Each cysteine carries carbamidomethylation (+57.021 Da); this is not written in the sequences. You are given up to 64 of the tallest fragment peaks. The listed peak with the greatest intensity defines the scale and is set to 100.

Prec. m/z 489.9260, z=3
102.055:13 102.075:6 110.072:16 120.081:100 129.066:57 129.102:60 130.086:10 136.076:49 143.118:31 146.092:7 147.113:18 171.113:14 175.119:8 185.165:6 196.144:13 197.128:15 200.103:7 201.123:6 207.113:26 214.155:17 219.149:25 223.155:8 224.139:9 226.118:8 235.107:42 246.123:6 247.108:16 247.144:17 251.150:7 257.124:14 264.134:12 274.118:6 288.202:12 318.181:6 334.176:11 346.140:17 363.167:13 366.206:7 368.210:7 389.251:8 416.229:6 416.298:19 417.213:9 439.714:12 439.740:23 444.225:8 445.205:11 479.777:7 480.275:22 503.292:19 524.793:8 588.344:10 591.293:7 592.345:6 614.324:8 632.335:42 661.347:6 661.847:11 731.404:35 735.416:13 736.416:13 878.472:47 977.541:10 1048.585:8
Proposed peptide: GAQYAVFVENNKK [0.99]
Mods: none; Chemical formula: C66H102N18O20; Monoisotopic mass: 1466.7518 Da; Cleavages seen: 10 of 12; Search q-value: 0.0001; Precursor neutral mass: 1466.756 Da
Fragment annotation: 102.06 = immonium E, 120.08 = immonium F, 129.07 = b2, 129.10 = y1-18, 130.09 = y1-17, 136.08 = immonium Y, 143.12 = int(AV-28), 147.11 = y1, 171.11 = int(AV), 200.10 = int(AQ), 207.11 = int(YA-28), 219.15 = int(VF-28), 235.11 = int(YA), 247.14 = int(VF), 257.12 = b3, 318.18 = int(AVF), 334.18 = int(YAV), 363.17 = int(AQY), 366.21 = y6^2+, 389.25 = y3, 439.74 = y7^2+, 503.29 = y4, 524.79 = y9^2+, 614.32 = y5-18, 632.34 = y5, 661.35 = y11-18^2+, 731.40 = y6, 878.47 = y7, 977.54 = y8, 1048.59 = y9

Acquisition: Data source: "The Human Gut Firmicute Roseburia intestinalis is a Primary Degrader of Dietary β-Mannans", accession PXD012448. The sample originates from Roseburia intestinalis L1-82. The sample: strain: L1-82; genome: PRJNA30005; medium: YCFA with 0.5% glucose; time: mid-exponential phase. The protease used was trypsin. Mass spectrometer: Q Exactive. Fragmentation method: HCD.